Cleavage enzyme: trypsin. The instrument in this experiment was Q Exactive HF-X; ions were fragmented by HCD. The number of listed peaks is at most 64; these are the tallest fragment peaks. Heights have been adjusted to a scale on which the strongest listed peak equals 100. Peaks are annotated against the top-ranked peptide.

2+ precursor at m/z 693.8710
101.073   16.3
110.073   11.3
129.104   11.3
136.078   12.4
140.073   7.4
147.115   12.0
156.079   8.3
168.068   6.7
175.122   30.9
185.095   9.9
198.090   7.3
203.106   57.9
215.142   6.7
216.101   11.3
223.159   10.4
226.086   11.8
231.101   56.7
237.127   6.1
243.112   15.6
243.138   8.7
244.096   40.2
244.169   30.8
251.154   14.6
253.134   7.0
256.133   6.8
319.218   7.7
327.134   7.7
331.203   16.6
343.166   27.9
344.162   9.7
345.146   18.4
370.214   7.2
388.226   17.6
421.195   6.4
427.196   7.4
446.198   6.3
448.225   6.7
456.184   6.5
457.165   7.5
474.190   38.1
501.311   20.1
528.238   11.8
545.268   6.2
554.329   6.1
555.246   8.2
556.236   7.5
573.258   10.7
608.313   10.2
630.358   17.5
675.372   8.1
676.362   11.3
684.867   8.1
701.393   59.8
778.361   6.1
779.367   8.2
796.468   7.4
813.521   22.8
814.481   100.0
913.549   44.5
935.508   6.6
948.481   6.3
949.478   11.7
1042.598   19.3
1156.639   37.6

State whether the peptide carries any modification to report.
None to report.

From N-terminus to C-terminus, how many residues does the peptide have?
It has 13 residues.

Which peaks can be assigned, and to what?
814.481  y8+
701.393  y7+
203.106  a2+
231.101  b2+
913.549  y9+
244.096  internal EN
474.190  b4+
1156.639  y11+
244.169  y2+
343.166  internal NEV
501.311  y5+
1042.598  y10+
345.146  b3+
388.226  y4+
630.358  y6+
331.203  y3+
147.115  y1+
226.086  internal EN-H2O
216.101  internal EN-CO
129.104  y1-H2O+
573.258  b5+
185.095  internal SP
243.138  internal EI
555.246  b5-H2O+
684.867  prec-H2O++
327.134  b3-H2O+
457.165  b4-NH3+
556.236  b5-NH3+
796.468  y8-H2O+
370.214  y4-H2O+
215.142  internal EI-CO
456.184  b4-H2O+
446.198  a4+
545.268  a5+

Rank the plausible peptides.
TENEVIAEIGSPK
Probability: 0.99

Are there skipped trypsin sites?
No, none.

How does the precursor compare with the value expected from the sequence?
The mass error is +17.0 ppm, as the calculated m/z is 693.8592.

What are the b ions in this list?
b2, b3, b4 and b5.

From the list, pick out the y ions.
y1, y2, y3, y4, y5, y6, y7, y8, y9, y10 and y11.